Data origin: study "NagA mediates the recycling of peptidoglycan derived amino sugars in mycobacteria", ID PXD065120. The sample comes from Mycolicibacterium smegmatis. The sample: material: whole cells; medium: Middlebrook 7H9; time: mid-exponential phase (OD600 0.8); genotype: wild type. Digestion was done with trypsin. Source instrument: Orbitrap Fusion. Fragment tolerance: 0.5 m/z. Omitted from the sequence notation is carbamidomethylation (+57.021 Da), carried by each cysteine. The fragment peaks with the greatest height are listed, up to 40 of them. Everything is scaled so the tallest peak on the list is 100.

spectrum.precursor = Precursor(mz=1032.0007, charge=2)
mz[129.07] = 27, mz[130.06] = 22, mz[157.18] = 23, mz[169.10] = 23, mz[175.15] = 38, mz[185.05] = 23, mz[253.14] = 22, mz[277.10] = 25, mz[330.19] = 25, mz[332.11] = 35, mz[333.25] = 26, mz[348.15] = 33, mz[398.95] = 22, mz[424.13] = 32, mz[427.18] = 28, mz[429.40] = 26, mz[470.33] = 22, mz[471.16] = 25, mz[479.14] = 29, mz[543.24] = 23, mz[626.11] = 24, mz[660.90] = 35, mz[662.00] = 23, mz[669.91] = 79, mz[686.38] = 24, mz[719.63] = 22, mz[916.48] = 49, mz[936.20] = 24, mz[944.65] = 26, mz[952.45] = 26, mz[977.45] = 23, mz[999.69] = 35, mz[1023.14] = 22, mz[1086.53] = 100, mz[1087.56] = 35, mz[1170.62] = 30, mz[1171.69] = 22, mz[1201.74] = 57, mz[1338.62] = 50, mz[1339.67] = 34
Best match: TTFEFVHDGLGAQSGIGGGGR 90%
Modified residues: none | Calculated monoisotopic mass: 2061.9868 Da | Error: +0.0 ppm | Bond coverage: 6 of 20 | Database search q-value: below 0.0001 | Protein: Histidine--tRNA ligase (hisS, A0QWK7) | Residues: 270-290 | Taxon: Mycolicibacterium smegmatis | Precursor neutral mass: 2061.987 Da
Matched peaks:
| m/z | ion |
|---|---|
| 916.48 | y(11) |
| 1086.53 | y(13) |
| 1201.74 | y(14) |
| 1338.62 | y(15) |
| 669.91 | y(15)²⁺ |
| 719.63 | y(16)²⁺ |
| 479.14 | b(4) |
| 626.11 | b(5) |
| 977.45 | b(8) |
| 157.18 | y(1)-H2O |
| 185.05 | b(2)-H2O |
| 332.11 | b(3)-H2O |
| 175.15 | y(1) or a(2) |
| 1023.14 | prec-H2O²⁺ |
| 1087.56 | y(13)+i |
| 1339.67 | y(15)+i |